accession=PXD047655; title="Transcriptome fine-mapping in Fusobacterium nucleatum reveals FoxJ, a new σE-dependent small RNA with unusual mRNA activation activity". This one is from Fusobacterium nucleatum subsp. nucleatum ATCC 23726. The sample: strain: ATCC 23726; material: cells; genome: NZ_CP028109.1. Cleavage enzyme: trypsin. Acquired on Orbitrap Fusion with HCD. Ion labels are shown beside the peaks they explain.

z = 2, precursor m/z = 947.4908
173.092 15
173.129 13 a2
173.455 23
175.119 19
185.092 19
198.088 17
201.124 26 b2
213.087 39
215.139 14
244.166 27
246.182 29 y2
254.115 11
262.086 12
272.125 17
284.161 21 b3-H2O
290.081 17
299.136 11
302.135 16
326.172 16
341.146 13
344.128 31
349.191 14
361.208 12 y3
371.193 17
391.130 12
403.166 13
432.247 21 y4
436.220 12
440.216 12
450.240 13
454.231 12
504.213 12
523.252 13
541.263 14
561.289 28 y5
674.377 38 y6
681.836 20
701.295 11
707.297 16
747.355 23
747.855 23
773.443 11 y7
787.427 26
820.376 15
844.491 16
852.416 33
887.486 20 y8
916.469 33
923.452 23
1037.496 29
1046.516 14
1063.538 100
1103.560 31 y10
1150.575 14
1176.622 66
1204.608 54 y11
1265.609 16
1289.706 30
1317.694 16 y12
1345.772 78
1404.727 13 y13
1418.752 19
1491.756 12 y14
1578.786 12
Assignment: LSTTSSLTSENVLEADVK [99%]
Chemical formula: C79H136N20O33
Monoisotopic mass: 1892.9579 Da
Mass error: +4.8 ppm
Matched intensity: 24%
Bonds covered: 13 of 17
From protein: Efflux transporter, RND family, MFP subunit (HMPREF0397_1343, D5RDQ8)
Order not fixed by the main ion series: L1-S2, S9-E10, V17-K18
Looks chimeric with: GSATC[+57.0215]ELIFENC[+57.0215]RIPK/2 at m/z 947.96, with y2 244.166, y6 787.427, y7 916.469, y8 1063.538, y9 1176.622, y10 1289.706, y11 1418.752, y12 1578.786